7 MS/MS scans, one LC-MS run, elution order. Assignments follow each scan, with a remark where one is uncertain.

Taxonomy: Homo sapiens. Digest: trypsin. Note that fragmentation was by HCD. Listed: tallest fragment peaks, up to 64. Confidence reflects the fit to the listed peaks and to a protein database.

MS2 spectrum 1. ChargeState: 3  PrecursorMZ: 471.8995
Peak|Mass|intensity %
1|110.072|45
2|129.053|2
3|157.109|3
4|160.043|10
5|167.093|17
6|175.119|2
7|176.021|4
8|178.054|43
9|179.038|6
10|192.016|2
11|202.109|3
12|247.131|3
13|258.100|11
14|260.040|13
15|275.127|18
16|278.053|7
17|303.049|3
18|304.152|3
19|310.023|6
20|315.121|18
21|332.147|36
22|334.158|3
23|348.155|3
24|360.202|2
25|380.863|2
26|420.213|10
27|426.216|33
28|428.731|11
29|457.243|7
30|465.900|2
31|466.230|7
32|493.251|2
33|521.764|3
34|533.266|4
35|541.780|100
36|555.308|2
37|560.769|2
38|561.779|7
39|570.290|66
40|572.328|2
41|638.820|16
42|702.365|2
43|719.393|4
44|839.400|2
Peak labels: {"175.119": "y1+", "572.328": "y5+", "719.393": "y6+", "360.202": "y6++", "428.731": "y7++", "493.251": "y8++", "541.780": "y9++", "638.820": "y10++", "426.216": "y10+++", "332.147": "b2+", "348.155": "b5++", "157.109": "y1-H2O+", "702.365": "y6-NH3+", "420.213": "y7-NH3++", "533.266": "y9-NH3++", "304.152": "a2+", "465.900": "precursor-H2O+++", "466.230": "precursor-NH3+++", "110.072": "imm. H"}
Leading candidate: HH[Carbamidomethyl]PEHFSGRPR
Estimated confidence: less likely
Other contenders: HHPEH[Carbamidomethyl]FSGRPR, less likely; HHPE[Carbamidomethyl]HFSGRPR, less likely
Localization is not certain.

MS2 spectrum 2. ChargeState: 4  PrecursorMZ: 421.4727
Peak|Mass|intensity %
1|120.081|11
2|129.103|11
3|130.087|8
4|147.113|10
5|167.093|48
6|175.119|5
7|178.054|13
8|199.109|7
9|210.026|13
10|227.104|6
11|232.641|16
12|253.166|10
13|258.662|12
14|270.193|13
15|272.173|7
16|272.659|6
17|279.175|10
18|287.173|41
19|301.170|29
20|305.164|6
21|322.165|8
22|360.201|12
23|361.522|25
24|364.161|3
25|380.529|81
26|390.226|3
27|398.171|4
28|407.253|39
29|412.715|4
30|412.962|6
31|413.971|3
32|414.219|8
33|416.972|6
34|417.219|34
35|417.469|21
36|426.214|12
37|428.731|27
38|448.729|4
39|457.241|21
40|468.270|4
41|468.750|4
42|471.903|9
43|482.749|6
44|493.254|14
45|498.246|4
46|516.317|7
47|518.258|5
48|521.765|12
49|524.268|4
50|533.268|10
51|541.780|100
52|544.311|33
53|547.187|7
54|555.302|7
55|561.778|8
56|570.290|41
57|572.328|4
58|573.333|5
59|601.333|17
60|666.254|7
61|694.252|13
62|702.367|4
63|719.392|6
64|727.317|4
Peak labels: {"175.119": "y1+", "272.173": "y2+", "572.328": "y5+", "719.392": "y6+", "360.201": "y6++", "428.731": "y7++", "493.254": "y8++", "541.780": "y9++", "361.522": "y9+++", "426.214": "y10+++", "471.903": "y11+++", "270.193": "b2+", "407.253": "b3+", "601.333": "b4+", "301.170": "b4++", "414.219": "b6++", "482.749": "b7++", "322.165": "b7+++", "468.270": "y4-NH3+", "555.302": "y5-NH3+", "702.367": "y6-NH3+", "533.268": "y9-NH3++", "253.166": "b2-NH3+", "390.226": "b3-NH3+", "416.972": "precursor-H2O++++", "417.219": "precursor-NH3++++", "199.109": "int(PE-CO)", "227.104": "int(PE)", "364.161": "int(PEH)", "120.081": "imm. F", "417.469": "precursor-NH3++++ M+1"}
Leading candidate: IRHH[Carbamidomethyl]PEHFSGRPR
Estimated confidence: about even
Other contenders: IRHHPE[Carbamidomethyl]HFSGRPR, less likely; IRHHPEH[Carbamidomethyl]FSGRPR, less likely
Localization is not certain.

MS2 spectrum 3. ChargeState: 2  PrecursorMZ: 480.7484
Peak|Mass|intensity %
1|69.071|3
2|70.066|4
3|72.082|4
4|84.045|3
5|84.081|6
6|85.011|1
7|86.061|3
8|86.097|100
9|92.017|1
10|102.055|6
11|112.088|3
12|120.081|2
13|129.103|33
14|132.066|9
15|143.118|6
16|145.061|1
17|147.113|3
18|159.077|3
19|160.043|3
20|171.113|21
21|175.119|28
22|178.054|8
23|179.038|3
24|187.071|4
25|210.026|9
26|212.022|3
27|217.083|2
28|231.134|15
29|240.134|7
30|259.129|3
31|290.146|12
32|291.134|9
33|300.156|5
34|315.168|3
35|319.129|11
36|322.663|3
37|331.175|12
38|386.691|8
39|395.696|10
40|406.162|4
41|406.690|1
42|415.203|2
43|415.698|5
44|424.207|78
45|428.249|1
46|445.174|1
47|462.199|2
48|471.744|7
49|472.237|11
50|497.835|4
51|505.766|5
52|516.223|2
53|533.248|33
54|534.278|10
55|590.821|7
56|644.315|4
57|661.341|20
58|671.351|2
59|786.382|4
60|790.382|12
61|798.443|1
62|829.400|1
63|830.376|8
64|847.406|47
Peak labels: no assignments
Leading candidate: no peptide assigned

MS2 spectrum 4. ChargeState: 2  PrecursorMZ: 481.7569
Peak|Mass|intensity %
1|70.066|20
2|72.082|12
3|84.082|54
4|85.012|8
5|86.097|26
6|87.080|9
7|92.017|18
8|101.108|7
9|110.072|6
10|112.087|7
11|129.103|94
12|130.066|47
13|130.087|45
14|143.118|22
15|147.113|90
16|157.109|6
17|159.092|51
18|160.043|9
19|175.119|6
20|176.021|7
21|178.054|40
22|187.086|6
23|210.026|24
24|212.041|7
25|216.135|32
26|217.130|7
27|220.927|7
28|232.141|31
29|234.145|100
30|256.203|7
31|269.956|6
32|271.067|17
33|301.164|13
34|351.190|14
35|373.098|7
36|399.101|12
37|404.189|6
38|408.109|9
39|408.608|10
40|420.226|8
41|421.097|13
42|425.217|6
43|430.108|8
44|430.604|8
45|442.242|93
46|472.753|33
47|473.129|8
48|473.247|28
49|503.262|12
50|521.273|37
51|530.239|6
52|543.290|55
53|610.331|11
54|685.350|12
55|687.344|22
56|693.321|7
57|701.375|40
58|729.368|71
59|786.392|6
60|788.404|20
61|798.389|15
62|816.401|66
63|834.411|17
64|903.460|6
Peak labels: {"147.113": "y1+", "234.145": "y2+", "420.226": "y3+", "521.273": "y4+", "693.321": "y6+", "442.242": "b4+", "543.290": "b5+", "729.368": "b6+", "816.401": "b7+", "129.103": "y1-H2O+", "130.087": "y1-NH3+", "216.135": "y2-H2O+", "503.262": "y4-H2O+", "425.217": "b4-NH3+", "798.389": "b7-H2O+", "701.375": "a6+", "788.404": "a7+", "472.753": "precursor-H2O++", "473.247": "precursor-NH3++", "84.082": "imm. K-NH3", "86.097": "imm. L/I", "101.108": "imm. K", "112.087": "imm. R-NH3", "159.092": "imm. W"}
Leading candidate: RIGDTWSK
Estimated confidence: almost certain
Modifications: none; Molecular formula: C42H67N13O13; Monoisotopic mass: 961.4981 Da; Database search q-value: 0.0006; Protein match: Fibronectin (FN1, P02751); Species: Homo sapiens; Order not fixed by the main ion series: R1-I2, G3-D4

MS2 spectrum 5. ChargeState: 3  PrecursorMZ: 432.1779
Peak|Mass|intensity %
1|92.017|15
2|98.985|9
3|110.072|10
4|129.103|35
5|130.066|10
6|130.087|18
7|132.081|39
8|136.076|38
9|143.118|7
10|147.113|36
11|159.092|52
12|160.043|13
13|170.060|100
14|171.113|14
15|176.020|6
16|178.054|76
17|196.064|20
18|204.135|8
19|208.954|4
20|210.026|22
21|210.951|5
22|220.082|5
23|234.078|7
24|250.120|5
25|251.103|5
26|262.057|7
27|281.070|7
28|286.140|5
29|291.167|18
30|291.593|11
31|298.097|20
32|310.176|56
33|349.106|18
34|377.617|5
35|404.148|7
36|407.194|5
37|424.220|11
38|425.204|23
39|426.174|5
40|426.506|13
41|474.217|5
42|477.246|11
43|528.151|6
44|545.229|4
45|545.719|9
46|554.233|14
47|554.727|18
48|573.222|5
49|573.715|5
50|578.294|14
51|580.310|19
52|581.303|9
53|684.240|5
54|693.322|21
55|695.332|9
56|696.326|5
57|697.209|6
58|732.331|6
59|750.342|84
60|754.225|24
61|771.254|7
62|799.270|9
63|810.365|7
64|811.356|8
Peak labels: {"147.113": "y1+", "310.176": "y2+", "425.204": "y3+", "581.303": "y5+", "696.326": "y6+", "811.356": "y7+", "554.727": "y9++", "771.254": "b6+", "129.103": "y1-H2O+", "130.087": "y1-NH3+", "407.194": "y3-H2O+", "545.719": "y9-H2O++", "697.209": "b5-NH3+", "349.106": "b5-NH3++", "754.225": "b6-NH3+", "377.617": "b6-NH3++", "426.174": "precursor-H2O+++", "426.506": "precursor-NH3+++", "528.151": "int(C[Carbamidomethyl]HDN[Deamidated])", "110.072": "imm. H", "136.076": "imm. Y", "159.092": "imm. W"}
Leading candidate: WC[Carbamidomethyl]HDN[Deamidated]GVN[Deamidated]YK
Estimated confidence: more likely than not
Other contenders: WC[Carbamidomethyl]HDN[Deamidated]GVNYK as its M+1 isotope, less likely
Deamidation and a 13C precursor both add about 1 Da.
Protein match: Fibronectin (FN1, P02751); Species: Homo sapiens

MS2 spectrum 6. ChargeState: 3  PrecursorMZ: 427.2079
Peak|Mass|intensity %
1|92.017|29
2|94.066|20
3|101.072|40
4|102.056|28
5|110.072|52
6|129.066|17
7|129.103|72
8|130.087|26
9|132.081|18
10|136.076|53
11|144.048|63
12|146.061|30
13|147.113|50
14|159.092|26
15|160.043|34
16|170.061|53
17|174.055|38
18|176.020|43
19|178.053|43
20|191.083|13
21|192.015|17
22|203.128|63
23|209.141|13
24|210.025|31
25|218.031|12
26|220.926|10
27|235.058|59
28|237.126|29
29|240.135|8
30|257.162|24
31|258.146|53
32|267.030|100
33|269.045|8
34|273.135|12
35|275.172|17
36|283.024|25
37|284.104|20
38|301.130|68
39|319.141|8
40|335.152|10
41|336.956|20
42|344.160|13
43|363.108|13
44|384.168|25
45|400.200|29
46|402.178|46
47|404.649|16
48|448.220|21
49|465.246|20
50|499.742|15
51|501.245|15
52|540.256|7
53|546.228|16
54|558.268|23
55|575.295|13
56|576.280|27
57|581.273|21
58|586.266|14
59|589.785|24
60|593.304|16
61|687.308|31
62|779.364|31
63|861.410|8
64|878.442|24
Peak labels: {"147.113": "y1+", "275.172": "y2+", "465.246": "y3+", "593.304": "y4+", "779.364": "y6+", "878.442": "y7+", "589.785": "y9++", "402.178": "b3+", "501.245": "b4+", "558.268": "b5+", "687.308": "b6+", "344.160": "b6++", "129.103": "y1-H2O+", "130.087": "y1-NH3+", "257.162": "y2-H2O+", "258.146": "y2-NH3+", "448.220": "y3-NH3+", "575.295": "y4-H2O+", "576.280": "y4-NH3+", "861.410": "y7-NH3+", "499.742": "y8-NH3++", "581.273": "y9-NH3++", "384.168": "b3-H2O+", "540.256": "b5-H2O+", "335.152": "b6-H2O++", "237.126": "a2+", "400.200": "int(YHV)", "101.072": "imm. Q", "102.056": "imm. E", "110.072": "imm. H", "136.076": "imm. Y", "159.092": "imm. W"}
Leading candidate: TYHVGEQW[Trp->Kynurenin]QK
Estimated confidence: highly likely
Modifications: oxidation to kynurenine on W8; Molecular formula: C57H82N16O18; Monoisotopic mass: 1278.5993 Da; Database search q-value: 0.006; Protein match: Fibronectin (FN1, P02751); Species: Homo sapiens; Order not fixed by the main ion series: Y2-H3

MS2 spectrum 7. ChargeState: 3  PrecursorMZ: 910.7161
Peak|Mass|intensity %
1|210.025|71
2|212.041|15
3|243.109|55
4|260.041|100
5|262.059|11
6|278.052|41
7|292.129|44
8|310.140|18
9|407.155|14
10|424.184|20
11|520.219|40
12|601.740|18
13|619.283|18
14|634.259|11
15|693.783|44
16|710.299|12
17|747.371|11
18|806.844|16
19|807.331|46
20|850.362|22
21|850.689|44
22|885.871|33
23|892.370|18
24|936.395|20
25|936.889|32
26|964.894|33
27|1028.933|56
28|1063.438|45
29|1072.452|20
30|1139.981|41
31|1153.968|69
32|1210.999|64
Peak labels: {"310.140": "y2+", "424.184": "y3+", "601.740": "b10++", "693.783": "b12++", "806.844": "b14++", "885.871": "b16++", "936.395": "b17++", "964.894": "b18++", "1028.933": "b19++", "1072.452": "b20++", "1153.968": "b21++", "1210.999": "b22++", "292.129": "y2-H2O+", "407.155": "y3-NH3+", "1063.438": "b20-H2O++", "243.109": "int(NQ)", "936.889": "b17++ M+1"}
Leading candidate: C[Carbamidomethyl]DNC[Carbamidomethyl]RRPGGEPSPEGTTGQSYNQY
Estimated confidence: highly likely
Modifications: carbamidomethylation on C1 and carbamidomethylation on C4; Molecular formula: C109H164N36O43S2; Monoisotopic mass: 2729.1194 Da; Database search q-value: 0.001; Protein match: Fibronectin (FN1, P02751); Species: Homo sapiens; Order not fixed by the main ion series: C1-E10, P11-S12, P13-E14, G15-T16, Q23-Y24